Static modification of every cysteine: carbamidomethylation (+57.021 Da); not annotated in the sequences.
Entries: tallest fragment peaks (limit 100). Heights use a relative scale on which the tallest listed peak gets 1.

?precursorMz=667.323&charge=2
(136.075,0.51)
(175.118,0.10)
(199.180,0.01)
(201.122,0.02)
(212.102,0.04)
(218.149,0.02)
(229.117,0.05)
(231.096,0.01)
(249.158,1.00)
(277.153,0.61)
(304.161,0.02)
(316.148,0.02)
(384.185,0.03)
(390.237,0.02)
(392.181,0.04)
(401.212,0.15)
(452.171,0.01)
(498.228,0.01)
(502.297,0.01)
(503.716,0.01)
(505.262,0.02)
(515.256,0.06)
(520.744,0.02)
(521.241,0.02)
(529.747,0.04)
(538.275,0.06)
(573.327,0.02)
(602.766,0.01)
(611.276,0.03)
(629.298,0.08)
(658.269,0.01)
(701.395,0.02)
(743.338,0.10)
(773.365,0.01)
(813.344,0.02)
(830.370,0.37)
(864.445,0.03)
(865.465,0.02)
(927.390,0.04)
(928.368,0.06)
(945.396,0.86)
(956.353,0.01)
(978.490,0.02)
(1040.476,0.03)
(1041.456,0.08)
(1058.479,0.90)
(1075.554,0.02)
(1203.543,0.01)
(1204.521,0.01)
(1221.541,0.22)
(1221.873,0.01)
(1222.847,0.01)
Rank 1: EEPNYQAAAAAAK
Estimated confidence: 90%
Mods: none; Chemical formula: C57H88N16O21; Explained intensity: 13%; Cleavages seen: 7 of 12; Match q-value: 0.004; Organism: Caenorhabditis elegans; Neutral mass: 1332.631 Da
Annotated peaks: 136.075: immonium Y | 538.275: y11(2+) | 864.445: y9 | 1075.554: y11 | 701.395: y8 | 201.122: y2-NH3 | 573.327: y7 | 978.490: y10 | 218.149: y2 | 502.297: y6 | 231.096: a2 | 452.171: b4-H2O

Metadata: Source species: Caenorhabditis elegans. Conditions of this sample: material: embryos; treatment: heat stress (26 °C); extract: GFP-Trap immunoprecipitation. The protease used was trypsin. Recorded with HCD fragmentation (instrument: Orbitrap Exploris 480).